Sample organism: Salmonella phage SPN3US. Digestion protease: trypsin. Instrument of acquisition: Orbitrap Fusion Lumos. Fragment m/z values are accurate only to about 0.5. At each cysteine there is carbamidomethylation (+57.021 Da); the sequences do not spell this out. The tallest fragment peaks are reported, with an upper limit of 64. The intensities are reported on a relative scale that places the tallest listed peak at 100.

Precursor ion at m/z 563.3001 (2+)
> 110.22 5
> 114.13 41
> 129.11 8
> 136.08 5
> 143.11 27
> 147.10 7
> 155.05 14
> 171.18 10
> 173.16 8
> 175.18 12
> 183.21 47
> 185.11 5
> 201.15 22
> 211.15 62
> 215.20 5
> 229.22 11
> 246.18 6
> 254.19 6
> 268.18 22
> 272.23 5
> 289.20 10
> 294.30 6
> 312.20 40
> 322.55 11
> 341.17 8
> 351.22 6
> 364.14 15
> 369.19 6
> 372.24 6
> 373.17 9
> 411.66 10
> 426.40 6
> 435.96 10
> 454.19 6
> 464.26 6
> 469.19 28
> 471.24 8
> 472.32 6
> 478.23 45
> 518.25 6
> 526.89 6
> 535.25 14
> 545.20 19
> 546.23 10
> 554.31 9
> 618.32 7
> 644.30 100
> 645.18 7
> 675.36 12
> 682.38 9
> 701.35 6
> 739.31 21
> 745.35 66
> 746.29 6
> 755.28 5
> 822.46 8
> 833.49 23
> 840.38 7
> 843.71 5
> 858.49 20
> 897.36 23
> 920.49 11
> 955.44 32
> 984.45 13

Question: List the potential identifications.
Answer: GIPLTPEENR, 0.99

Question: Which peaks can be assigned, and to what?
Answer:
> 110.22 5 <?>
> 114.13 41 <?>
> 129.11 8 <?>
> 136.08 5 <?>
> 143.11 27 <a2>
> 147.10 7 <?>
> 155.05 14 <?>
> 171.18 10 <b2>
> 173.16 8 <?>
> 175.18 12 <y1>
> 183.21 47 <?>
> 185.11 5 <?>
> 201.15 22 <?>
> 211.15 62 <?>
> 215.20 5 <?>
> 229.22 11 <?>
> 246.18 6 <?>
> 254.19 6 <?>
> 268.18 22 <b3>
> 272.23 5 <y2-NH3>
> 289.20 10 <y2>
> 294.30 6 <?>
> 312.20 40 <?>
> 322.55 11 <?>
> 341.17 8 <?>
> 351.22 6 <?>
> 364.14 15 <?>
> 369.19 6 <?>
> 372.24 6 <?>
> 373.17 9 <y6++>
> 411.66 10 <?>
> 426.40 6 <?>
> 435.96 10 <?>
> 454.19 6 <?>
> 464.26 6 <b5-H2O>
> 469.19 28 <?>
> 471.24 8 <?>
> 472.32 6 <?>
> 478.23 45 <y8++>
> 518.25 6 <?>
> 526.89 6 <?>
> 535.25 14 <y9++>
> 545.20 19 <?>
> 546.23 10 <?>
> 554.31 9 <parent-H2O++>
> 618.32 7 <?>
> 644.30 100 <y5>
> 645.18 7 <y5 M+1>
> 675.36 12 <?>
> 682.38 9 <?>
> 701.35 6 <?>
> 739.31 21 <?>
> 745.35 66 <y6>
> 746.29 6 <y6 M+1>
> 755.28 5 <?>
> 822.46 8 <?>
> 833.49 23 <?>
> 840.38 7 <y7-H2O>
> 843.71 5 <?>
> 858.49 20 <y7>
> 897.36 23 <?>
> 920.49 11 <?>
> 955.44 32 <y8>
> 984.45 13 <?>

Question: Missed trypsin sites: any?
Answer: Zero missed sites.

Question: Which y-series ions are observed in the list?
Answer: y1, y2, y5, y6, y7, y8 and y9.

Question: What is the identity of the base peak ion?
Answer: The peak at m/z 644.30 is y5: the last 5 residues (PEENR), charge 1+.

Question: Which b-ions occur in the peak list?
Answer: b2 and b3.